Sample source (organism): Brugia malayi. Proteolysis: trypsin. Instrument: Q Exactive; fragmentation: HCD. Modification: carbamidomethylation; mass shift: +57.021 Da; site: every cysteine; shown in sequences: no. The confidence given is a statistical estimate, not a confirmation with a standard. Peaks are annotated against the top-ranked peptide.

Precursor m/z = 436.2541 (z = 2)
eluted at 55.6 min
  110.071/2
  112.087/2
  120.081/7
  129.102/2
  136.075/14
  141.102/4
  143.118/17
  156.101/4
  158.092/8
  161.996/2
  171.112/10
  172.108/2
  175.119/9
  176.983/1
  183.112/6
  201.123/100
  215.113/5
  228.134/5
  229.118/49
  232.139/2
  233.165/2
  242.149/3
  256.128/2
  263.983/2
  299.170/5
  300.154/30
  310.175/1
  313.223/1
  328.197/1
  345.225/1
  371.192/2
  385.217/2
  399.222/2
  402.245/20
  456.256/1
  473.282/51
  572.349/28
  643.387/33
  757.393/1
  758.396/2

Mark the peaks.
175.119: y1, 232.139: y2, 345.225: y3, 402.245: y4, 473.282: y5, 572.349: y6, 643.387: y7, 229.118: b2, 300.154: b3, 399.222: b4, 158.092: y1-NH3, 215.113: y2-NH3, 328.197: y3-NH3, 385.217: y4-NH3, 456.256: y5-NH3, 201.123: a2, 143.118: int(AV-CO), 171.112: int(AV), 228.134: int(VAG), 242.149: int(AVA), 299.170: int(AVAG), 112.087: immonium R-NH3

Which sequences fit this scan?
DLAVAGIGR
Confidence: 0.99

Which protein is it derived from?
Mitochondria bc1 complex core subunit 1 (Q75PZ4), residues 449 to 457 (shared; other genes: 1).